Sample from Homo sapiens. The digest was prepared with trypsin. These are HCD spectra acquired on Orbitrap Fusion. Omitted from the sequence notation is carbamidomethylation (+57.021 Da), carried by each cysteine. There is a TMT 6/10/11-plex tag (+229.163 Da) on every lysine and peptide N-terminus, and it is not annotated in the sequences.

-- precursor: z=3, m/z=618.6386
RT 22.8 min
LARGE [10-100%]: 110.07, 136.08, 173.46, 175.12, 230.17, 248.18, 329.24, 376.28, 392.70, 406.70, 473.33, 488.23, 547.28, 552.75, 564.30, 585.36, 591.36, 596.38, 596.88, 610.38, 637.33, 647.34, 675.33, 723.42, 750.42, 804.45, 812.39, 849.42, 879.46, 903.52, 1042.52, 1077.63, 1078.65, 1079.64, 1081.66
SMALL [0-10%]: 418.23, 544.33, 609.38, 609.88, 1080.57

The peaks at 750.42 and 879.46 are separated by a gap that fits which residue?
The gap is 129.04, which matches glutamate (E), residue mass 129.04.

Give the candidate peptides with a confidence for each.
GMEQHYELGEYIR
Certainty: secure
Also possible: none

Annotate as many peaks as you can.
y1: 175.12
y5: 637.33
y6: 750.42
y7: 879.46
y8: 1042.52
b2: 418.23
b3: 547.28
b4: 675.33
b5: 812.39
b5 2+: 406.70
b6 2+: 488.23
b7 2+: 552.75
a4: 647.34
imm(H): 110.07
imm(Y): 136.08
intact tag: 230.17

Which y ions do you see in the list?
y1, y5, y6, y7 and y8.